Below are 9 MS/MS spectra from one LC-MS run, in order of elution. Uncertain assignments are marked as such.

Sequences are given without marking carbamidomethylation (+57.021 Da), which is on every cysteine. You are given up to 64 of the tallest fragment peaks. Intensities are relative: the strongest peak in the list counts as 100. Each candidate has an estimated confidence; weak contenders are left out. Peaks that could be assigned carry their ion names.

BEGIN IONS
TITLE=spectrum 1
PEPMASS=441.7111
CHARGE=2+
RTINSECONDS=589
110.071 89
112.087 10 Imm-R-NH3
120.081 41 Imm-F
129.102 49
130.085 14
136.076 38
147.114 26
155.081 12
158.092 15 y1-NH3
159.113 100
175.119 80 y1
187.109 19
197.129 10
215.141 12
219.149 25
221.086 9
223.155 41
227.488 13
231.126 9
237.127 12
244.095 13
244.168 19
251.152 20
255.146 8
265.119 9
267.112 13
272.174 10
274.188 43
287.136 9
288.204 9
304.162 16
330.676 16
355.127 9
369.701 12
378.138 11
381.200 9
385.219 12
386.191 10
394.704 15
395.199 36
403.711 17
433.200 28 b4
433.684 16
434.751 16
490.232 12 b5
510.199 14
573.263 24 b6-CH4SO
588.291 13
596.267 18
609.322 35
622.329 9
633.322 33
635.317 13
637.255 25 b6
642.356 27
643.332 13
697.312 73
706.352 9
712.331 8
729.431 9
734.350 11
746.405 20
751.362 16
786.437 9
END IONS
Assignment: IGDFGM(ox)AR
ID confidence: 0.35
Neutral mass: 881.408 Da

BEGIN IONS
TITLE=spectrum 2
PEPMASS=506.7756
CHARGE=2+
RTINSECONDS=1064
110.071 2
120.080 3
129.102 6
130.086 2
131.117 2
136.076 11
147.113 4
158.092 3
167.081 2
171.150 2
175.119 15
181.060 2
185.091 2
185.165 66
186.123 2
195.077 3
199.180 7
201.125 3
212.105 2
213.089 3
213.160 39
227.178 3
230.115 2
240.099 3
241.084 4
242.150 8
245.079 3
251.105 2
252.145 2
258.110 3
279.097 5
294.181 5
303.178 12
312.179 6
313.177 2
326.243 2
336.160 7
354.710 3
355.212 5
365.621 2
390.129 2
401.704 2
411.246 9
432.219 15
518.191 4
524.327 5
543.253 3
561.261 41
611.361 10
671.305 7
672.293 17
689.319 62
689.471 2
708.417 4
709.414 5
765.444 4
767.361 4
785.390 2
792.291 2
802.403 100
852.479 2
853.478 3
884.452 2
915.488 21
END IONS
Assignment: unidentified
Neutral mass: 1011.537 Da

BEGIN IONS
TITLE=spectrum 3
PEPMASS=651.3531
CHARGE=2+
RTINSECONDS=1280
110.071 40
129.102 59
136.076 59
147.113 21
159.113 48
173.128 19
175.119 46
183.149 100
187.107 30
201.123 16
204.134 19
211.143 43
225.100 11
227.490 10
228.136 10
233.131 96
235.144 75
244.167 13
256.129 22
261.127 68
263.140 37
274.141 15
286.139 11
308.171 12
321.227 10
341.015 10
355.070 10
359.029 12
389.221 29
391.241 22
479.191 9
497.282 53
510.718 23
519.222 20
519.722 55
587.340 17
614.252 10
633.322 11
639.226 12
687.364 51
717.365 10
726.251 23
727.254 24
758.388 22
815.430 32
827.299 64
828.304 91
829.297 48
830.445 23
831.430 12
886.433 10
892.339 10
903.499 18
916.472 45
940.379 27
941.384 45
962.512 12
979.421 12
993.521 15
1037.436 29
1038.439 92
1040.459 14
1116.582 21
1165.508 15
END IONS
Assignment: no peptide assigned
Neutral mass: 1300.692 Da

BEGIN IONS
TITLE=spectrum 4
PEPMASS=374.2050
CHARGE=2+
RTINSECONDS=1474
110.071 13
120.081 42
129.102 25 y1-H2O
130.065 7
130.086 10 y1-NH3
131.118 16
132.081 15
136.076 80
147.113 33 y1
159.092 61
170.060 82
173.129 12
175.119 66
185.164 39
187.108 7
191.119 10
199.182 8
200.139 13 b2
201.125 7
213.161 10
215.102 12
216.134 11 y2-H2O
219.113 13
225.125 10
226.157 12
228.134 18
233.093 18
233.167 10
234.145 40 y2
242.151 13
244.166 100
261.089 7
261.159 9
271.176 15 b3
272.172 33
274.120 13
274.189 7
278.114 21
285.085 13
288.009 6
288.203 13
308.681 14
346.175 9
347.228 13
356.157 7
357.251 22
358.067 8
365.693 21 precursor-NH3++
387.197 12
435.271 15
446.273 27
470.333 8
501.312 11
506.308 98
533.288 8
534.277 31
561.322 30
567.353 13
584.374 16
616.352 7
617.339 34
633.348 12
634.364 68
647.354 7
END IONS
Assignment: KAAENSK
ID confidence: 0.25
Neutral mass: 746.395 Da

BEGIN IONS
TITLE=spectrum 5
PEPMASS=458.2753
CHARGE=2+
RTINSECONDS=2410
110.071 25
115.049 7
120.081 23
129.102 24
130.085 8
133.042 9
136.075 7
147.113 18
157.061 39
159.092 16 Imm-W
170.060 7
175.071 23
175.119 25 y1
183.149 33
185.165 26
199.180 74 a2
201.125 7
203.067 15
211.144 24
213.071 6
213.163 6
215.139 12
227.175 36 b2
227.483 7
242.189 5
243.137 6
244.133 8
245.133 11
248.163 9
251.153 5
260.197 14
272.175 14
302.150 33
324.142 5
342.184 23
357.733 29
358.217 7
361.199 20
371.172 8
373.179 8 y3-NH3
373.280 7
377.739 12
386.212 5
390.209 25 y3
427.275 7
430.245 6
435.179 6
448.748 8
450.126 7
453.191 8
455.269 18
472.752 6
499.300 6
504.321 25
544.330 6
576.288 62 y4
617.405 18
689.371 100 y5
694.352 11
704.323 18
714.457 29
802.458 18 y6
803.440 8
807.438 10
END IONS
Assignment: LLLWSQR
ID confidence: 0.85
Explained intensity: 33%
Taxon: Bos taurus
Neutral mass: 914.536 Da
Residues whose order the peaks leave open: S5-Q6
Further peaks fit a co-eluting peptide: SDPIMLLK, charge 2, m/z 458.76; its peaks: 147.113: y1; 203.067: b2; 260.197: y2; 373.280: y3; 504.321: y4; 617.405: y5; 714.457: y6

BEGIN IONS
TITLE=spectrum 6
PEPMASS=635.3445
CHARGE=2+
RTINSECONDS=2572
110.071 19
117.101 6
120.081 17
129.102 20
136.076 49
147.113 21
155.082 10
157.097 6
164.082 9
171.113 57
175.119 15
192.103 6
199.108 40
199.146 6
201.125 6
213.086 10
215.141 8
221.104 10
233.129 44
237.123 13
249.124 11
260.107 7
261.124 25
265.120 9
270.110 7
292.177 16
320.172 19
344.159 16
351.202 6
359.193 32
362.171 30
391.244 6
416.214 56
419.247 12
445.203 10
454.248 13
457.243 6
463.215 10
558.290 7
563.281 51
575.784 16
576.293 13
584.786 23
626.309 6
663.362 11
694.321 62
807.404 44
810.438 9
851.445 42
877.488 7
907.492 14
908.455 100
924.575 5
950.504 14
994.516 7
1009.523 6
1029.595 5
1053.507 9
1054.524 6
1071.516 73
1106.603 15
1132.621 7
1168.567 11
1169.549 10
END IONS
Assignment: unknown
Neutral mass: 1268.674 Da
Seems to contain ions of: TPYTIMFGPDK, charge 2, m/z 635.31; its peaks: 147.113: y1; 199.108: b2; 359.193: y3; 362.171: b3; 416.214: y4; 563.281: y5; 694.321: y6; 807.404: y7; 908.455: y8; 1071.516: y9; 1168.567: y10

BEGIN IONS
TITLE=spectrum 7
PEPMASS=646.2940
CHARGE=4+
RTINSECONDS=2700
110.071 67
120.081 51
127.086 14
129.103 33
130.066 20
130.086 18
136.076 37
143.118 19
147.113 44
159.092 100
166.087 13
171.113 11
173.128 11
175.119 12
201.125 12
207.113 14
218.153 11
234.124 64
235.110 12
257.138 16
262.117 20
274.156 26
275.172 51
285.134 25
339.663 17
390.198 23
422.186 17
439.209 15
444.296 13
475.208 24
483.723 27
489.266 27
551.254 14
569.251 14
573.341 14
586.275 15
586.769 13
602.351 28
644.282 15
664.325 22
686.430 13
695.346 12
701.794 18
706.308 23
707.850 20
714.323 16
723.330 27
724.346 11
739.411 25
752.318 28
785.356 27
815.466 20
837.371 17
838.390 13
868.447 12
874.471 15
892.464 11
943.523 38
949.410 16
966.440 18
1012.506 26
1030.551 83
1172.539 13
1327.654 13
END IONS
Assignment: no peptide assigned
Neutral mass: 2581.147 Da

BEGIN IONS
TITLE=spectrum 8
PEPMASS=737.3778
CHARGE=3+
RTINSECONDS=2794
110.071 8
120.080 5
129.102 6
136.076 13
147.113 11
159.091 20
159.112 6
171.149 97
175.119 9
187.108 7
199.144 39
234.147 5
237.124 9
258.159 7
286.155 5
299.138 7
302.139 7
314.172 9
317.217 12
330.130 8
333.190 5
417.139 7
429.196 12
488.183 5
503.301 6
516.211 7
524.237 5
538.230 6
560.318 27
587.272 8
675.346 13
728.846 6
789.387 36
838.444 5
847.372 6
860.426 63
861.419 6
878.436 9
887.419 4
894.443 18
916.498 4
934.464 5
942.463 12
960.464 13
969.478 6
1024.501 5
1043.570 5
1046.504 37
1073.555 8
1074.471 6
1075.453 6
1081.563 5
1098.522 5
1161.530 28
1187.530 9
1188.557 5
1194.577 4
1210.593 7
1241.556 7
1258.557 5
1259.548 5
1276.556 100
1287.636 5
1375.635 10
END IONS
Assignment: unidentified
Neutral mass: 2209.112 Da
Seems to contain ions of: VVDDWANDGWGLK, charge 2, m/z 737.85; its peaks: 147.113: y1; 199.144: b2; 314.172: b3; 317.217: y3; 429.196: b4; 503.301: y4; 560.318: y5; 675.346: y6; 789.387: y7; 860.426: y8; 1046.504: y9; 1161.530: y10; 1276.556: y11; 1375.635: y12

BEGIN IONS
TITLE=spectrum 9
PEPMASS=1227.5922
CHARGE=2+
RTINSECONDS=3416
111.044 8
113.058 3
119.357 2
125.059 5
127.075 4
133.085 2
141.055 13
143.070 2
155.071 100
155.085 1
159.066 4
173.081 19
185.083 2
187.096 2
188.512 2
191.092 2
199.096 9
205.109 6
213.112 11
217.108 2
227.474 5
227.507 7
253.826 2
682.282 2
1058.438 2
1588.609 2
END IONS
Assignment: no confident match
Neutral mass: 2453.170 Da

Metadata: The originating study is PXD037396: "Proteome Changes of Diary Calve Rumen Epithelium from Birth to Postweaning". Species of origin: Bos taurus. The study follows how the rumen epithelium of dairy calves changes in protein make-up from birth to after weaning. Male Holstein calves were sampled at day 0, 30, 60 and 90 of age, five per age. Their rumen epithelium was profiled by label-free shotgun proteomics. Conditions of this sample: strain: Holstein; material: rumen epithelium. enzyme=trypsin. MS instrument: Q Exactive HF | fragmentation: HCD.